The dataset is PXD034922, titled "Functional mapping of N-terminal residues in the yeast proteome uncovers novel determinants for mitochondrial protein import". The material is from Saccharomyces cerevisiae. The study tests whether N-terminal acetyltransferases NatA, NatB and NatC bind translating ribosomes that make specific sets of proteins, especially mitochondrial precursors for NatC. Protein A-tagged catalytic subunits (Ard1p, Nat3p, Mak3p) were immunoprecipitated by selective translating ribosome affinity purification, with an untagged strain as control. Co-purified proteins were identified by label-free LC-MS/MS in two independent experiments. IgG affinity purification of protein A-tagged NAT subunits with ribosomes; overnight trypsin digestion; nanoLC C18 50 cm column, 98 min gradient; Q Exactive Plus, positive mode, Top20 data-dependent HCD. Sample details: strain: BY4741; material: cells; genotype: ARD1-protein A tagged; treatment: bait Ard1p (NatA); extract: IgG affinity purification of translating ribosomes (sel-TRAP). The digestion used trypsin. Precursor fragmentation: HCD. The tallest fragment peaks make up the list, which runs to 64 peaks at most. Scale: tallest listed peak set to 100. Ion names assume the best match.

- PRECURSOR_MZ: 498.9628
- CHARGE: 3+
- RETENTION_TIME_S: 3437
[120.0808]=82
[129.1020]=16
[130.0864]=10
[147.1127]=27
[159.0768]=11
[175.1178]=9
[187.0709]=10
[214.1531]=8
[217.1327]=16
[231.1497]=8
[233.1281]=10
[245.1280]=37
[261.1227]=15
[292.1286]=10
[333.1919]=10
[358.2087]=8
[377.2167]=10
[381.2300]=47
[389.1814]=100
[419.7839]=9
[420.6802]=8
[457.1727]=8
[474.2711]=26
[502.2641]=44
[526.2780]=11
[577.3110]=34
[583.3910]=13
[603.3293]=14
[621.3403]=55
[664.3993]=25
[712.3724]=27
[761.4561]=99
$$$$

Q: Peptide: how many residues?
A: 12 residues.

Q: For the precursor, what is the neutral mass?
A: 1493.867 Da, i.e. (m/z − 1.00728) × 3.

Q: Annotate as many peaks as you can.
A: 120.08 imm. F, 129.10 y1-H2O, 130.09 y1-NH3, 147.11 y1, 217.13 internal-FP-CO, 233.13 internal-PY-CO, 245.13 internal-FP, 261.12 internal-PY, 292.13 internal-YQ, 377.22 b3, 381.23 y6^2, 389.18 internal-PYQ, 474.27 b4, 502.26 internal-LPYQ, 603.33 b5-H2O, 621.34 b5, 664.40 y5, 761.46 y6

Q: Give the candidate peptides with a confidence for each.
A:
1) KTFPFLPYQILK (prob. 99%)